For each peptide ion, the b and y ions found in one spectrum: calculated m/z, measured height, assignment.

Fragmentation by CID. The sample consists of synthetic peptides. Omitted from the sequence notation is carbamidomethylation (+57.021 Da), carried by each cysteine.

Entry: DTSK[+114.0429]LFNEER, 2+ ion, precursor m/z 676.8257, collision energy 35
217.082	1.0 <b(2)>;
304.162	23.0 <y(2)>;
330.172	5.0 <b(5)²⁺>;
433.204	19.0 <y(3)>;
525.249	25.0 <b(8)²⁺>;
546.252	9.0 <b(4)>;
547.247	57.0 <y(4)>;
568.788	64.0 <y(8)²⁺>;
619.312	20.0 <y(9)²⁺>;
659.336	49.0 <b(5)>;
694.315	100.0 <y(5)>;
806.404	20.0 <b(6)>;
807.400	92.0 <y(6)>;
920.447	5.0 <b(7)>;
1049.490	17.0 <b(8)>;
1136.569	5.0 <y(8)>;
1178.532	6.0 <b(9)>

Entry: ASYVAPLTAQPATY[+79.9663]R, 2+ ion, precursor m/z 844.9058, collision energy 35
322.140	2.0 <b(3)>;
418.149	5.0 <y(2)>;
421.208	7.0 <b(4)>;
443.695	1.0 <y(7)²⁺>;
492.245	17.0 <b(5)>;
519.196	3.0 <y(3)>;
550.760	3.0 <y(9)²⁺>;
589.298	2.0 <b(6)>;
590.233	5.0 <y(4)>;
599.287	21.0 <y(10)²⁺>;
634.805	19.0 <y(11)²⁺>;
684.340	9.0 <y(12)²⁺>;
687.286	42.0 <y(5)>;
702.382	9.0 <b(7)>;
765.871	8.0 <y(13)²⁺>;
803.430	16.0 <b(8)>;
809.387	7.0 <y(14)²⁺>;
815.345	9.0 <y(6)>;
874.467	8.0 <b(9)>;
886.382	15.0 <y(7)>;
987.430	22.0 <y(8)>;
1002.525	20.0 <b(10)>;
1099.578	1.0 <b(11)>;
1100.514	3.0 <y(9)>;
1170.615	2.0 <b(12)>;
1197.566	100.0 <y(10)>;
1268.604	23.0 <y(11)>;
1271.663	3.0 <b(13)>;
1514.693	2.0 <b(14)>

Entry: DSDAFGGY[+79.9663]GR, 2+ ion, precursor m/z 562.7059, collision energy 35
175.119	2.0 <y(1)>;
203.066	3.0 <b(2)>;
232.140	4.0 <y(2)>;
318.093	14.0 <b(3)>;
368.644	3.0 <y(6)²⁺>;
389.130	27.0 <b(4)>;
404.163	1.0 <y(7)²⁺>;
461.676	7.0 <y(8)²⁺>;
475.170	5.0 <y(3)>;
505.192	3.0 <y(9)²⁺>;
532.192	20.0 <y(4)>;
536.199	58.0 <b(5)>;
589.213	100.0 <y(5)>;
593.220	10.0 <b(6)>;
650.242	3.0 <b(7)>;
736.281	55.0 <y(6)>;
807.319	9.0 <y(7)>;
893.271	3.0 <b(8)>;
922.345	4.0 <y(8)>;
950.293	1.0 <b(9)>

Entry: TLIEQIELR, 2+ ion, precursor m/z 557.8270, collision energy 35
175.119	4.0 <y(1)>;
215.139	40.0 <b(2)>;
288.203	16.0 <y(2)>;
328.223	15.0 <b(3)>;
394.219	1.0 <y(6)²⁺>;
417.246	24.0 <y(3)>;
450.761	47.0 <y(7)²⁺>;
457.266	10.0 <b(4)>;
507.303	4.0 <y(8)²⁺>;
530.330	20.0 <y(4)>;
585.324	7.0 <b(5)>;
658.388	30.0 <y(5)>;
698.408	11.0 <b(6)>;
787.431	74.0 <y(6)>;
827.451	9.0 <b(7)>;
900.515	100.0 <y(7)>;
940.535	7.0 <b(8)>

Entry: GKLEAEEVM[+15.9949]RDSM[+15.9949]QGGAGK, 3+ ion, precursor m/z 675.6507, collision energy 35
299.208	3.9 <b(3)>;
428.250	3.9 <b(4)>;
499.287	2.6 <b(5)>;
511.738	2.6 <y(10)²⁺>;
580.292	2.6 <b(10)²⁺>;
585.255	2.6 <y(11)²⁺>;
628.330	5.2 <b(6)>;
634.790	11.7 <y(12)²⁺>;
637.806	6.5 <b(11)²⁺>;
664.308	7.8 <y(7)>;
699.311	6.5 <y(13)²⁺>;
751.340	3.9 <y(8)>;
754.840	2.6 <b(13)²⁺>;
757.373	2.6 <b(7)>;
763.832	14.3 <y(14)²⁺>;
799.351	32.5 <y(15)²⁺>;
847.380	2.6 <b(15)²⁺>;
856.441	6.5 <b(8)>;
863.872	45.5 <y(16)²⁺>;
866.367	2.6 <y(9)>;
875.890	1.3 <b(16)²⁺>;
911.409	10.4 <b(17)²⁺>;
920.414	100.0 <y(17)²⁺>;
939.920	3.9 <b(18)²⁺>

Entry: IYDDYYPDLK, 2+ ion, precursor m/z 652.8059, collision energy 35
260.197	4.0 <y(2)>;
277.155	17.0 <b(2)>;
375.224	8.0 <y(3)>;
392.182	14.0 <b(3)>;
472.277	43.0 <y(4)>;
507.209	12.0 <b(4)>;
596.264	5.0 <y(9)²⁺>;
635.340	36.0 <y(5)>;
670.272	11.0 <b(5)>;
798.403	17.0 <y(6)>;
833.335	23.0 <b(6)>;
913.430	18.0 <y(7)>;
1028.457	100.0 <y(8)>;
1045.415	4.0 <b(8)>;
1158.499	4.0 <b(9)>;
1191.520	10.0 <y(9)>

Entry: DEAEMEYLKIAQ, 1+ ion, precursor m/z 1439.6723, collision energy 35
459.293	3.0 <y(4)>;
572.377	4.0 <y(5)>;
705.240	4.0 <b(6)>;
735.440	5.0 <y(6)>;
864.483	1.0 <y(7)>;
868.303	18.0 <b(7)>;
981.387	34.0 <b(8)>;
995.523	2.0 <y(8)>;
1109.482	8.0 <b(9)>;
1195.603	4.0 <y(10)>;
1222.566	100.0 <b(10)>;
1293.603	45.0 <b(11)>;
1324.645	7.0 <y(11)>

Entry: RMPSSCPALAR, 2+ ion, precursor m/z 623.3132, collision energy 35
175.119	2.0 <y(1)>;
246.156	3.0 <y(2)>;
288.149	12.0 <b(2)>;
344.184	1.0 <y(6)²⁺>;
359.240	2.0 <y(3)>;
360.152	1.0 <b(6)²⁺>;
408.678	7.0 <b(7)²⁺>;
430.277	5.0 <y(4)>;
444.197	15.0 <b(8)²⁺>;
472.234	5.0 <b(4)>;
479.742	14.0 <y(9)²⁺>;
500.739	8.0 <b(9)²⁺>;
527.330	18.0 <y(5)>;
536.257	6.0 <b(10)²⁺>;
545.263	14.0 <y(10)²⁺>;
559.266	8.0 <b(5)>;
687.361	6.0 <y(6)>;
719.296	27.0 <b(6)>;
774.393	6.0 <y(7)>;
861.425	5.0 <y(8)>;
887.386	36.0 <b(8)>;
958.477	100.0 <y(9)>;
1000.470	25.0 <b(9)>;
1071.507	47.0 <b(10)>;
1089.518	60.0 <y(10)>

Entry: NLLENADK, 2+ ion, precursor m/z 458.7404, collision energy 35
228.134	26.0 <b(2)>;
262.140	1.0 <y(2)>;
341.218	16.0 <b(3)>;
401.719	5.0 <y(7)²⁺>;
447.220	4.0 <y(4)>;
470.261	2.0 <b(4)>;
576.262	31.0 <y(5)>;
689.346	100.0 <y(6)>;
770.368	1.0 <b(7)>

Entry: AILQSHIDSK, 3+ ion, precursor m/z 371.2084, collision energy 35
185.128	8.0 <b(2)>;
234.145	4.0 <y(2)>;
343.677	2.0 <y(6)²⁺>;
407.706	3.0 <y(7)²⁺>;
439.740	2.0 <b(8)²⁺>;
464.248	100.0 <y(8)²⁺>;
520.790	2.0 <y(9)²⁺>

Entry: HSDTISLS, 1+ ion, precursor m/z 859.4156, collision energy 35
340.125	2.0 <b(3)>;
419.250	2.0 <y(4)>;
441.173	9.0 <b(4)>;
554.257	38.0 <b(5)>;
635.325	1.0 <y(6)>;
641.289	26.0 <b(6)>;
722.357	2.0 <y(7)>;
754.373	100.0 <b(7)>

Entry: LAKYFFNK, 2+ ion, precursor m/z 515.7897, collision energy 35
147.113	1.0 <y(1)>;
185.128	6.0 <b(2)>;
261.156	7.0 <y(2)>;
312.181	2.0 <b(5)²⁺>;
313.223	6.0 <b(3)>;
385.715	5.0 <b(6)²⁺>;
408.224	11.0 <y(3)>;
423.729	100.0 <y(6)²⁺>;
459.248	49.0 <y(7)²⁺>;
476.287	20.0 <b(4)>;
555.293	30.0 <y(4)>;
623.355	8.0 <b(5)>;
718.356	79.0 <y(5)>;
770.424	11.0 <b(6)>;
846.451	30.0 <y(6)>;
884.466	9.0 <b(7)>;
917.488	8.0 <y(7)>